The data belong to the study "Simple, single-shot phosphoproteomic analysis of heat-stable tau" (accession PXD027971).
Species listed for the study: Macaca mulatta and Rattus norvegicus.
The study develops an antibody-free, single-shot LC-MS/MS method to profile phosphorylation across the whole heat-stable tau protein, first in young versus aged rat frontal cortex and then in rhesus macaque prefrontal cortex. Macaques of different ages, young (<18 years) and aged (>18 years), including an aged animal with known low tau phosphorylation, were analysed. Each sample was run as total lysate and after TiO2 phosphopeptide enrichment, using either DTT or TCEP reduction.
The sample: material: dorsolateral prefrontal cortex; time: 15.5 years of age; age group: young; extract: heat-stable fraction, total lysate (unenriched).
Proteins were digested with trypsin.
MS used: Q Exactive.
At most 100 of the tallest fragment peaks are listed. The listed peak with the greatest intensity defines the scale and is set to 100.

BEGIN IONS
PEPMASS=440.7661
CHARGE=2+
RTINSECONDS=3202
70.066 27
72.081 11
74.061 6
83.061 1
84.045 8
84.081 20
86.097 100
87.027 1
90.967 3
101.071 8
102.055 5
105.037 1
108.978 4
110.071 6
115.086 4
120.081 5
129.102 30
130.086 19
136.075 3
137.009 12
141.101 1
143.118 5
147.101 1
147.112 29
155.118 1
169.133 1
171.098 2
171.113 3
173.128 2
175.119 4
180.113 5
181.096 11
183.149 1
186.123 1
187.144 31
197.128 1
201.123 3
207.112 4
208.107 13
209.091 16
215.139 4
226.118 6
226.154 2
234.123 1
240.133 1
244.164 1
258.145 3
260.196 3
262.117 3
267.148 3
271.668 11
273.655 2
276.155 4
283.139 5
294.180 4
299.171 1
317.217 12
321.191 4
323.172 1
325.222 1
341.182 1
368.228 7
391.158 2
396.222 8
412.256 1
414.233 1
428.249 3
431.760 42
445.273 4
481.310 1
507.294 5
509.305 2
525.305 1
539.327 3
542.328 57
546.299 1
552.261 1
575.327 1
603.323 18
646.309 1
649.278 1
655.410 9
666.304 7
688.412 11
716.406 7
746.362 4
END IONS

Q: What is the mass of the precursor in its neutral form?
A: Neutral mass = 2 × (m/z − 1.00728) = 879.518 Da.

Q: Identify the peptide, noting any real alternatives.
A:
- QPLPQGIK (prob. 99%)

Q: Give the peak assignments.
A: {"imm P": 70.07, "imm Q-NH3": 84.05, "imm K-NH3": 84.08, "imm L/I": 86.10, "a1": 101.07, "y1-H2O": 129.10, "y1-NH3": 130.09, "int(GI-CO)": 143.12, "y1": 147.11, "int(GI)": 171.11, "b2-H2O": 208.11, "b2-NH3": 209.09, "b2": 226.12, "y2": 260.20, "y5²⁺": 271.67, "int(PQG)": 283.14, "int(QGI)": 299.17, "y3": 317.22, "b3-H2O": 321.19, "int(LPQG)": 396.22, "y4-NH3": 428.25, "precursor-H2O²⁺": 431.76, "y4": 445.27, "y5-NH3": 525.31, "y5": 542.33, "b5-H2O": 546.30, "b6-H2O": 603.32, "y6": 655.41, "b7-H2O": 716.41}

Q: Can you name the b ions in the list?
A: b2.

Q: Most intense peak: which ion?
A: Ion imm L/I is the peak at m/z 86.097: the immonium ion of leucine or isoleucine.